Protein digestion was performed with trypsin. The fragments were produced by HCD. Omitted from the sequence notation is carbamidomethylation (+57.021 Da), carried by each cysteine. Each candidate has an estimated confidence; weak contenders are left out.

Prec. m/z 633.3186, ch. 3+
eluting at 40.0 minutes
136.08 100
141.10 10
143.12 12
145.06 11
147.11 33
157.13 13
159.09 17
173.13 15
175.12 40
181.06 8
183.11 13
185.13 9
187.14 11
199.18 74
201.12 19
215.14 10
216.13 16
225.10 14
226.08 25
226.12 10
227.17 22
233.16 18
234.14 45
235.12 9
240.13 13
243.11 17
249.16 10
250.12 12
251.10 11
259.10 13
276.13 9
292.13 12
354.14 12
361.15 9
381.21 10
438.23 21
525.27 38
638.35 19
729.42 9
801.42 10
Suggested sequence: LLSGNQNQQNYLSGFSK
Posterior probability: 0.99
Calculated mass: 1896.9330 Da
Error: +0.5 ppm
Intensity explained: 61%
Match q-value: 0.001
Observed mass: 1896.934 Da
Specificity: one end was not made by the enzyme
Fragment matches:
m/z 147.11: y1
m/z 234.14: y2
m/z 381.21: y3
m/z 438.23: y4
m/z 525.27: y5
m/z 638.35: y6
m/z 801.42: y7
m/z 227.17: b2
m/z 216.13: y2-H2O
m/z 199.18: a2
m/z 145.06: int(SG)
m/z 173.13: int(LS-CO)
m/z 183.11: int(LS-H2O)
m/z 201.12: int(LS)
m/z 243.11: int(NQ)
m/z 259.10: int(SGN)
m/z 136.08: imm Y